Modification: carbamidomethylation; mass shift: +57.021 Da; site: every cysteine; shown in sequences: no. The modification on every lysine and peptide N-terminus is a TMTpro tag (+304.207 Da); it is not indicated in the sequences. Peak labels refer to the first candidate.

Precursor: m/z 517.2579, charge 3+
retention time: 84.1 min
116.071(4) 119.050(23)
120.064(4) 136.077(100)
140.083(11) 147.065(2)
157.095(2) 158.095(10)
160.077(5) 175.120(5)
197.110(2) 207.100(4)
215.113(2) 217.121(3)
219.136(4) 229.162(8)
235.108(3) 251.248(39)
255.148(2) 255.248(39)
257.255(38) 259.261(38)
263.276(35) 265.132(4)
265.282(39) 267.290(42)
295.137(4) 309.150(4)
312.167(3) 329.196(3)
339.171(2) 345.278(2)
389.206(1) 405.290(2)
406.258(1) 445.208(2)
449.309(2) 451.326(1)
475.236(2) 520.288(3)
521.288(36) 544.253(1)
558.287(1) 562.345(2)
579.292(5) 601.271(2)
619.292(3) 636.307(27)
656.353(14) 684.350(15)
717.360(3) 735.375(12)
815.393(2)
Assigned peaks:
| m/z | ion |
|---|---|
| 136.08 | Imm-Y |
| 158.10 | y1-NH3 |
| 175.12 | y1 |
| 255.15 | y2-NH3 |
| 312.17 | y3-NH3 |
| 329.20 | y3 |
| 406.26 | b1 |
| 475.24 | y4-NH3 |
| 521.29 | b2 |
| 579.29 | y5 |
| 619.29 | y6-NH3 |
| 636.31 | y6 |
| 656.35 | a3 |
| 684.35 | b3 |
| 717.36 | y7-H2O |
| 735.38 | y7 |
| 815.39 | b4 |
Top hit: TDYMVGSYGPR
Certainty: 0.99
Chemical formula: C62[13C]7H105N15[15N]2O21S; Calculated monoisotopic mass: 1548.7567 Da; Share of listed intensity explained: 39%; Bonds covered: 8 of 10; Source protein: Rho GDP-dissociation inhibitor 1 (Arhgdia, G3GXB0)

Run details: Species sampled: Cricetulus griseus. The sample: run type: fraction series; strain: CHO-K1 GS; material: cells; extract: tryptic peptides, high pH reversed-phase fraction; fraction: fraction 2. The digesting enzyme was trypsin. Which instrument? timsTOF Pro.